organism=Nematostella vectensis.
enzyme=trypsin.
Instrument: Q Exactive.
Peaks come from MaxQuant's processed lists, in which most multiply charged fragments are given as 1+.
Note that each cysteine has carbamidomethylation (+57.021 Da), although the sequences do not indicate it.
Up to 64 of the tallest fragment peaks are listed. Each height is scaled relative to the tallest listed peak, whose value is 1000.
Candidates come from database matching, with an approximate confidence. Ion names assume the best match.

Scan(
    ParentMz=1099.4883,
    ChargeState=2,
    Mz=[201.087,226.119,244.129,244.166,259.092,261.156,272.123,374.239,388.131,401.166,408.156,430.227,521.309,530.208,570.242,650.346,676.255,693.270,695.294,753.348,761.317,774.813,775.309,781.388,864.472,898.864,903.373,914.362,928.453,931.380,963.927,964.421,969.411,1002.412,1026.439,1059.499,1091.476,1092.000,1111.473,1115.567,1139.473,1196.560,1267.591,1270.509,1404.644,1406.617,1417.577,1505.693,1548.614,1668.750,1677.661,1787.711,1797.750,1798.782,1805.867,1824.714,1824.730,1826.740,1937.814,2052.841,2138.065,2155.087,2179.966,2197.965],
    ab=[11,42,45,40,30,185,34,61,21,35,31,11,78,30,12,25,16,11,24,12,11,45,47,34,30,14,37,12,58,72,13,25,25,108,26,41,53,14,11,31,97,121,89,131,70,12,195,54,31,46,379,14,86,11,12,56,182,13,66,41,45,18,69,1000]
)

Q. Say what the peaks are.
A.
* 261.156 = y2 +NK
* 374.239 = y3 +L
* 521.309 = y4 +F
* 650.346 = y5 +E
* 781.388 = y6 +M
* 928.453 = y7 +F
* 1059.499 = y8 +M
* 1196.560 = y9 +H
* 1267.591 = y10 +A
* 1404.644 = y11 +H
* 1505.693 = y12 +T
* 753.348 = y12^2
* 1668.750 = y13 +Y
* 963.927 = y15^2 +EE
* 272.123 = b3 +AAE
* 401.166 = b4 +E
* 530.208 = b5 +E
* 693.270 = b6 +Y
* 931.380 = b8 +TH
* 1002.412 = b9 +A
* 1139.473 = b10 +H
* 570.242 = b10^2
* 1270.509 = b11 +M
* 1417.577 = b12 +F
* 1548.614 = b13 +M
* 774.813 = b13^2
* 1677.661 = b14 +E
* 1824.730 = b15 +F
* 1937.814 = b16 +L
* 969.411 = b16^2
* 1026.439 = b17^2 +N
* 244.129 = a3
* 1111.473 = a10
* 2197.965 = p
* 201.087 = int(AE)
* 259.092 = int(EE)
* 388.131 = int(EEE)
* 408.156 = int(FME)
* 775.309 = b13^2 iso1
* 964.421 = y15^2 iso1

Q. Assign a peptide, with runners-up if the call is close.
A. AAEEEYTHAHMFMEFLNK
ID confidence: very high, 99%
Other contenders: n/a

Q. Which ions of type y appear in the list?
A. y2, y3, y4, y5, y6, y7, y8, y9, y10, y11, y12, y13 and y15.

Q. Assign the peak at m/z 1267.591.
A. It is y10 at m/z 1267.591: the last 10 residues (AHMFMEFLNK), charge 1+.

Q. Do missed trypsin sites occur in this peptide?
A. Missed cleavages: none.

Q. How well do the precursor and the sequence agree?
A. m/z calculated: 1099.4877. Resulting error: +0.5 ppm.